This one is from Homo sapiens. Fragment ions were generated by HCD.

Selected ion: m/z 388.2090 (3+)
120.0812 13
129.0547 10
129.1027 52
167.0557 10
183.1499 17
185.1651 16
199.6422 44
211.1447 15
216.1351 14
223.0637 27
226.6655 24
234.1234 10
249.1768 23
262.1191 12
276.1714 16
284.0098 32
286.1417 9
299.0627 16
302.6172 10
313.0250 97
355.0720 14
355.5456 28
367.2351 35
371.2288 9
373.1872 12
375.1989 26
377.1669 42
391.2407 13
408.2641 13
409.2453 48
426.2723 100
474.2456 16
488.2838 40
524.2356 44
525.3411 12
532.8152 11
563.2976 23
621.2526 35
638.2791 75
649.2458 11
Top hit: SKPIVNFKDD - very high, 99%
PTMs: none | Calculated mass: 1161.6030 Da | Precursor error: +1.9 ppm | Bonds covered: 5 of 9 | Protein's organism: Homo sapiens
Assignments:
b4 426.2723
y5 638.2791
b4-17 409.2453
y4 524.2356
y3 377.1669
y5-17 621.2526
y8^2+ 474.2456
b2 216.1351
immonium F 120.0812
b4-18 408.2641
b5 525.3411